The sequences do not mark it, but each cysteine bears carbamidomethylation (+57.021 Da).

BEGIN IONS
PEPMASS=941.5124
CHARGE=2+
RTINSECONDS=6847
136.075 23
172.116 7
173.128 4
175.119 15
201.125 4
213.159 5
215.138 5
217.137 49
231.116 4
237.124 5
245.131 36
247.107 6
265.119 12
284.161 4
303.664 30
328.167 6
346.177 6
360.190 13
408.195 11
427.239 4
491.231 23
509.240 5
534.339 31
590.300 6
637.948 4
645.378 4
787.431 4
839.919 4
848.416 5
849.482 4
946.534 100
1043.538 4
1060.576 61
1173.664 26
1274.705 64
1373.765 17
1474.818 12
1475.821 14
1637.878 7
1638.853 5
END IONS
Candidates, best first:
1. MIYTVTLNPSIDFIVR - 99%
PTMs: none; Elemental formula: C87H140N20O24S; Calculated mass: 1881.0070 Da; Mass error: +1.7 ppm; Matched intensity: 84%; Backbone bonds with an ion: 10 of 15; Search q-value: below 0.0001; Protein: Tagatose-6-phosphate kinase (fxpB, Q8KWU0); Location: 1-16; Species: Streptococcus mutans; Observed mass: 1881.010 Da
Assignments: 136.075 Y immonium; 175.119 y1+; 213.159 int IV; 215.138 int TL; 217.137 a2+; 237.124 int YT-CO; 245.131 b2+; 247.107 int YT-H2O; 265.119 int YT; 408.195 b3+; 491.231 b4-H2O+; 509.240 b4+; 534.339 y4+; 590.300 b5-H2O+; 849.482 y7+; 946.534 y8+; 1043.538 y9-NH3+; 1060.576 y9+; 1173.664 y10+; 1274.705 y11+; 1373.765 y12+; 1474.818 y13+; 1475.821 y13+ isotope; 1637.878 y14+

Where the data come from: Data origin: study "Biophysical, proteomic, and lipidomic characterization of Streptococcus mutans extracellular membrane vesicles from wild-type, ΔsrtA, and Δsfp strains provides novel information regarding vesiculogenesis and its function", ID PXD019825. The sample was taken from Streptococcus mutans serotype C. The digest was prepared with trypsin. The data come from Q Exactive HF.